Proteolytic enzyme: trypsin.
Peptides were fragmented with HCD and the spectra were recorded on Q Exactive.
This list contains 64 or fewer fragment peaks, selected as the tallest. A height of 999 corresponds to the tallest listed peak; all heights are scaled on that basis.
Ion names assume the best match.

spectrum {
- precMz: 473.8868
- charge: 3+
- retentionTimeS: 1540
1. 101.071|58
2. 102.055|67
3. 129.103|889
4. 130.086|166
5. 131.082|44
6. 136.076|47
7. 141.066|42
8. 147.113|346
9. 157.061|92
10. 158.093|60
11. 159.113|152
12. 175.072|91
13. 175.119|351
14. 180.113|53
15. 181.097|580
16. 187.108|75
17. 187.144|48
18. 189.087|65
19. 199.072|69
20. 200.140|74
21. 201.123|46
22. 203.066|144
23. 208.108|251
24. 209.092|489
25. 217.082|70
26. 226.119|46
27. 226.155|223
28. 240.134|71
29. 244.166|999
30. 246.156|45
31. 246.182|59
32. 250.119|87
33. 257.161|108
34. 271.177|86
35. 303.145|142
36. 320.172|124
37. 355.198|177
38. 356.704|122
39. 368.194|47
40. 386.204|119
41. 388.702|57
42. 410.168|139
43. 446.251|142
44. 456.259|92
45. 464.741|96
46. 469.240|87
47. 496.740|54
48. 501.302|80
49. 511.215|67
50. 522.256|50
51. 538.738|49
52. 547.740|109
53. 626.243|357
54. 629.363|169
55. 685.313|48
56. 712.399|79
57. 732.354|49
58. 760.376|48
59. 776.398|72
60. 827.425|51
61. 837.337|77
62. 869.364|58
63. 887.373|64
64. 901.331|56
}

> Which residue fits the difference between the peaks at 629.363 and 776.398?
The difference is 147.035, which corresponds to methionine (M) with oxidation, residue mass 147.035.

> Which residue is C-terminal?
Lysine, written K.

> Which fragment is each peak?
147.113 y1, 244.166 y2, 187.108 y3++, 501.302 y4, 629.363 y6, 776.398 y7, 388.702 y7++, 496.740 y9++, 226.119 b2, 129.103 y1-H2O, 130.086 y1-NH3, 226.155 y2-H2O, 355.198 y3-H2O, 712.399 y7-CH4SO, 356.704 y7-CH4SO++, 827.425 y8-CH4SO, 464.741 y9-CH4SO++, 208.108 b2-H2O, 209.092 b2-NH3, 410.168 b4-H2O, 511.215 b5-H2O, 626.243 b6-H2O, 901.331 b9-H2O, 101.071 a1, 175.072 SD-CO internal, 189.087 DT-CO internal, 199.072 DT-H2O internal, 200.140 AK internal, 203.066 SD internal, 217.082 DT internal, 257.161 GAK internal, 386.204 GAKE internal, 102.055 imm E

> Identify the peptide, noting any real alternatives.
- QPSDTDM[Oxidation]GAKEPK	99%

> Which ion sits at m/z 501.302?
The identity of the m/z 501.302 peak is y4: the last 4 residues (KEPK), charge 1+.

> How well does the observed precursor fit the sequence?
Calculation gives m/z 473.8855, hence an error of +2.7 ppm.

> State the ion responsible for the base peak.
That's y2 at m/z 244.166, in other words the last 2 residues (PK), charge 1+.

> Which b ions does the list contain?
b2.